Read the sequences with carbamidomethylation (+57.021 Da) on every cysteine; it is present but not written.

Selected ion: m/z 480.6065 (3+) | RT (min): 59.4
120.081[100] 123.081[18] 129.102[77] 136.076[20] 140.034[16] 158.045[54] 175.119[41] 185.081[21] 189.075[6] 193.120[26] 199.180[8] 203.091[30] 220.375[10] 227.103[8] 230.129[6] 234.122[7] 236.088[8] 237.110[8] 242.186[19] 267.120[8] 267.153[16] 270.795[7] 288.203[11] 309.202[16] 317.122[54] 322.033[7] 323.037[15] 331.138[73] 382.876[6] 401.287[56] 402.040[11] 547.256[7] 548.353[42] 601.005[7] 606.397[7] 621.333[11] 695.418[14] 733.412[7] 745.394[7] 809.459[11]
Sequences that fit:
  IKYPENFFLLR (confidence 99%)
PTMs: none; Formula: C71H106N16O16; Precursor mass error: +0.3 ppm; Matched intensity: 37%; Backbone bonds with an ion: 7 of 10; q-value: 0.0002; Measured neutral mass: 1438.798 Da
Ion assignments:
ion	m/z
F immonium	120.081
y3+	401.287
y4+	548.353
y1+	175.119
Y immonium	136.076
b2+	242.186
y5+	695.418
y6+	809.459
y2+	288.203
b6+	745.394

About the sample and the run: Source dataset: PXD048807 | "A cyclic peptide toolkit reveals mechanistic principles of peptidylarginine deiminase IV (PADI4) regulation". Sample: Mus musculus. Experimental condition: strain: E14 mouse embryonic stem cells; material: cell lysate; genotype: stable expression of human PADI4; extract: cyclic peptide pull-down. Proteins were digested with trypsin. MS/MS on Q Exactive, fragmentation by HCD.